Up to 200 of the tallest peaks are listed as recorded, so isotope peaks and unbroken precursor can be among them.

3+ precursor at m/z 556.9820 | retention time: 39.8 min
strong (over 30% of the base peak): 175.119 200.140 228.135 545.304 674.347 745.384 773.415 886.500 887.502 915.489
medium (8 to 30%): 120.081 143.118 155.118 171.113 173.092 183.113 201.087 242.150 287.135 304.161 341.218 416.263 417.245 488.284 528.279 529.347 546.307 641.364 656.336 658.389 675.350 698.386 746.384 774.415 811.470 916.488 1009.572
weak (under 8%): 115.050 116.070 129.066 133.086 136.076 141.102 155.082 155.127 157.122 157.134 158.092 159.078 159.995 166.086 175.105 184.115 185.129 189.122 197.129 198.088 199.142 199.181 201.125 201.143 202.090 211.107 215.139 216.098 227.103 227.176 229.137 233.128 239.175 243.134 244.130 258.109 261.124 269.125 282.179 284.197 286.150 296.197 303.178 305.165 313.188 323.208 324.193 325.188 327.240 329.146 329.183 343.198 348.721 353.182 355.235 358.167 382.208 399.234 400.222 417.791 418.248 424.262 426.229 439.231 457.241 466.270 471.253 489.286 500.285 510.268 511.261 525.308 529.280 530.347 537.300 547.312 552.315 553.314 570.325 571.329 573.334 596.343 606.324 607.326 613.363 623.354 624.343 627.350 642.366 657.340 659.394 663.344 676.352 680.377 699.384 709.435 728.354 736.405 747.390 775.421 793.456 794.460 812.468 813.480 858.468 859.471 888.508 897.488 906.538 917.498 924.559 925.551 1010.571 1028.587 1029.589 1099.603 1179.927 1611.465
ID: IGIASQALGIAEGALER - 0.99
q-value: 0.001
Precursor neutral mass: 1667.924 Da
Residues the ladder does not order: I1-G2, S5-Q6
What each peak is: 175.119 [y(1)], 304.161 [y(2)], 417.245 [y(3)], 488.284 [y(4)], 545.304 [y(5)], 674.347 [y(6)], 745.384 [y(7)], 858.468 [y(8)], 915.489 [y(9)], 1099.603 [y(11)], 171.113 [b(2)], 284.197 [b(3)], 355.235 [b(4)], 570.325 [b(6)], 641.364 [b(7)], 811.470 [b(9)], 924.559 [b(10)], 158.092 [y(1)-NH3], 286.150 [y(2)-H2O], 287.135 [y(2)-NH3], 399.234 [y(3)-H2O], 400.222 [y(3)-NH3], 471.253 [y(4)-NH3], 528.279 [y(5)-NH3], 656.336 [y(6)-H2O], 728.354 [y(7)-NH3], 897.488 [y(9)-H2O], 552.315 [b(6)-H2O], 623.354 [b(7)-H2O], 793.456 [b(9)-H2O], 906.538 [b(10)-H2O], 143.118 [a(2)], 327.240 [a(4)], 613.363 [a(7)], 129.066 [internal GA], 157.134 [internal IA-CO], 159.078 [internal AS], 173.092 [internal AE-CO], 185.129 [internal IA], 198.088 [internal SQ-H2O], 201.087 [internal AE], 215.139 [internal LE-CO], 216.098 [internal SQ], 242.150 [internal GIA], 243.134 [internal LE], 258.109 [internal AEG], 313.188 [internal QAL], 329.146 [internal AEGA], 329.183 [internal GIAS], 202.090 [internal AE isotope], 305.165 [y(2) isotope], 418.248 [y(3) isotope], 489.286 [y(4) isotope], 529.280 [y(5)-NH3 isotope], 546.307 [y(5) isotope], 547.312 [y(5) 2nd isotope], 553.314 [b(6)-H2O isotope], 571.329 [b(6) isotope], 642.366 [b(7) isotope], 657.340 [y(6)-H2O isotope], 675.350 [y(6) isotope], 676.352 [y(6) 2nd isotope], 746.384 [y(7) isotope], 747.390 [y(7) 2nd isotope], 794.460 [b(9)-H2O isotope], 812.468 [b(9) isotope], 859.471 [y(8) isotope], 916.488 [y(9) isotope], 917.498 [y(9) 2nd isotope]

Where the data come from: Digestion of the proteins employed trypsin. Spectra were acquired on Q Exactive.